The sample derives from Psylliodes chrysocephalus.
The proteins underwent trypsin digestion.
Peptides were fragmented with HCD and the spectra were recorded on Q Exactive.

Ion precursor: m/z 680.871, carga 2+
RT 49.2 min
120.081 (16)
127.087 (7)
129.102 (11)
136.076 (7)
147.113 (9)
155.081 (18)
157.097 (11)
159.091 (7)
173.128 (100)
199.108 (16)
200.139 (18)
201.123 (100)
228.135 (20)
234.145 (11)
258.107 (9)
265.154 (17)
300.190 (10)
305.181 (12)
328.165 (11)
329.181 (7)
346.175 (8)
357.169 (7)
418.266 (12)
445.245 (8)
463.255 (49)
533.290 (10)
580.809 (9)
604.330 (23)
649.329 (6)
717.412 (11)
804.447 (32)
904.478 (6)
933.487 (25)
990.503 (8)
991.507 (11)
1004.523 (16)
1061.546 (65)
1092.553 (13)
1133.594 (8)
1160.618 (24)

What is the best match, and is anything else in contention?
SIVGAESIADLASK
Match probability: 99%

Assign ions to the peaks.
ion	m/z
y1-H2O	129.102
y1	147.113
int(VG)	157.097
a2	173.128
b2	201.123
int(VGA)	228.135
y2	234.145
int(GAE)	258.107
b3	300.190
y3	305.181
y4	418.266
y5	533.290
y12 2+	580.809
y6	604.330
y7	717.412
y8	804.447
y9	933.487
y10	1004.523
y11	1061.546
y12	1160.618

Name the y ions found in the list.
y1, y2, y3, y4, y5, y6, y7, y8, y9, y10, y11 and y12.

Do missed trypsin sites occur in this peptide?
The peptide contains none.

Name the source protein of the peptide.
6-phosphogluconate dehydrogenase, decarboxylating (PSYICH_LOCUS13550, A0A9P0D8A9), residues 52 to 65.